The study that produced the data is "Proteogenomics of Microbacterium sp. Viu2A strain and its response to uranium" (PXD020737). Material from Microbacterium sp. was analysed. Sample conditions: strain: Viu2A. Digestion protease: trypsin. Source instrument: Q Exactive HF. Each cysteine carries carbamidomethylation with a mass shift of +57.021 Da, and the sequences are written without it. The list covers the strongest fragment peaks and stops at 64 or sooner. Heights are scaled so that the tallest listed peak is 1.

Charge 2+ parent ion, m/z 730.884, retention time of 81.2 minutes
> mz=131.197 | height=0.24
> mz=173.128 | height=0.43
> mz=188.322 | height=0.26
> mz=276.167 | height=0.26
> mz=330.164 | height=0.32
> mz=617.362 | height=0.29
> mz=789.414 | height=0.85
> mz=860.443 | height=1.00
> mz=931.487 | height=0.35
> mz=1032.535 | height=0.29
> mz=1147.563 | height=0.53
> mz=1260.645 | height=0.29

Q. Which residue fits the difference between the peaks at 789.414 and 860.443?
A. Measured gap 71.029 versus residue mass 71.037: a match to alanine (A).

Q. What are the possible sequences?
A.
#1 VTIDTAAGDIDITR	confident, 99%

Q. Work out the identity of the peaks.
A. 173.128 a2+; 276.167 y2+; 330.164 internal TID; 617.362 y5+; 789.414 y7+; 860.443 y8+; 931.487 y9+; 1032.535 y10+; 1147.563 y11+; 1260.645 y12+

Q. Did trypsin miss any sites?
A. The peptide contains none.